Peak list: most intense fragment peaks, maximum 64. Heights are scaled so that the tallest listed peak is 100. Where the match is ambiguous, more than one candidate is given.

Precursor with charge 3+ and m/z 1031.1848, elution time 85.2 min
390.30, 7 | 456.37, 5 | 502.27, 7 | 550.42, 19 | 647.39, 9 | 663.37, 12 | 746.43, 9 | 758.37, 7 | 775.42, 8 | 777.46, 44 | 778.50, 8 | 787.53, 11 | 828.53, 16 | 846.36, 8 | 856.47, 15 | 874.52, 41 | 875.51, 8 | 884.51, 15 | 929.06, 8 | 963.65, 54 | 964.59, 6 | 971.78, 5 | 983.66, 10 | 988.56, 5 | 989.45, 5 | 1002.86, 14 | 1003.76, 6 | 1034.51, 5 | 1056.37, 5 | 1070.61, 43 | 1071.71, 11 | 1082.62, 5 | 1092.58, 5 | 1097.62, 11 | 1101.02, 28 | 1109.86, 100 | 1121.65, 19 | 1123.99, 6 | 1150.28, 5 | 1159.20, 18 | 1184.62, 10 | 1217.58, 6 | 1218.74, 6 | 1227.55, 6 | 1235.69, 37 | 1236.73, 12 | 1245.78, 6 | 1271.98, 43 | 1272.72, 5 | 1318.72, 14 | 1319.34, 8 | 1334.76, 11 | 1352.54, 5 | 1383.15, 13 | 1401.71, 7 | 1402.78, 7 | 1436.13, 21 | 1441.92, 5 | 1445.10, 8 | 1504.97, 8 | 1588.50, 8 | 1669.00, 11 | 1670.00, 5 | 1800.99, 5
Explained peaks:
- 390.30: y4
- 456.37: b4
- 550.42: y5
- 663.37: y6
- 758.37: b7-NH3
- 775.42: b7
- 777.46: y7
- 778.50: y7+i
- 856.47: b8-H2O
- 874.52: b8
- 875.51: b8+i
- 929.06: b17^2
- 963.65: y8
- 964.59: y8+i
- 1034.51: y9
- 1056.37: b20-H2O^2
- 1070.61: b10
- 1071.71: b10+i
- 1109.86: y20^2
- 1121.65: y10
- 1150.28: y21-H2O^2
- 1159.20: y21^2
- 1217.58: y11-H2O
- 1235.69: y11
- 1271.98: b23^2
- 1318.72: y24^2
- 1334.76: y12
- 1383.15: y25^2
- 1401.71: b13
- 1402.78: b13+i
- 1445.10: b26^2
- 1504.97: y14
Match: EVVQGS(+27.99)FVPVPSFWGLVNSAWNLC(+57.02)SVGK
Posterior probability: 0.75
Could also be: (+27.99)-EVVQGSFVPVPSFWGLVNSAWNLC(+57.02)SVGK (prob. 0.15)
Observed mass: 3090.533 Da

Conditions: Species in the dataset: Mus musculus and Rattus norvegicus. Recorded for this sample: material: brain membrane fraction; treatment: affinity purification with anti-NRX1-3; method: Orbitrap Elite, CID top10. The protease here was trypsin. Precursors were fragmented using CID. MS2 resolution: low (0.5 m/z tolerance).